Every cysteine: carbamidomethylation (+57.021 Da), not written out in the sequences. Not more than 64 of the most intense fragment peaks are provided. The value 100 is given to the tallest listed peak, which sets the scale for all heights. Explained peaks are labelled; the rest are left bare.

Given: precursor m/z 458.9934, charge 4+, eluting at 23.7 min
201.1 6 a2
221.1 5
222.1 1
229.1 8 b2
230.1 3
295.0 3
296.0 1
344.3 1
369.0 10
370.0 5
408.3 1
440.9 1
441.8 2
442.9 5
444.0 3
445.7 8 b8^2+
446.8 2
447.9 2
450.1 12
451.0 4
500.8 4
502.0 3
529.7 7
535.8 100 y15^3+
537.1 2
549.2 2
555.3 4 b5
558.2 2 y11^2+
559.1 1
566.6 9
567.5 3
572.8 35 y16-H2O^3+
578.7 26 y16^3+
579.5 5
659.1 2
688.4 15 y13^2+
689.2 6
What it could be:
1. VETKPYDGQKPGTSGLR (0.99)
PTMs: none; Elemental formula: C79H129N23O27; Theoretical neutral mass: 1831.9428 Da; Precursor mass error: +0.9 ppm; Intensity explained: 66%; Bond coverage: 6 of 16; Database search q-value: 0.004; Precursor neutral mass: 1831.944 Da; Order not shown by the fragments: T3-K4, D7-G8, Q9-R17

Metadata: Untargeted LC-MS runs of samples labelled Opuntia (prickly pear cactus), in two groups coded E and EndoR that were acquired on different occasions. The proteins underwent trypsin digestion. Fragmentation by CID. Fragment masses are of low resolution, good to about 0.5 m/z.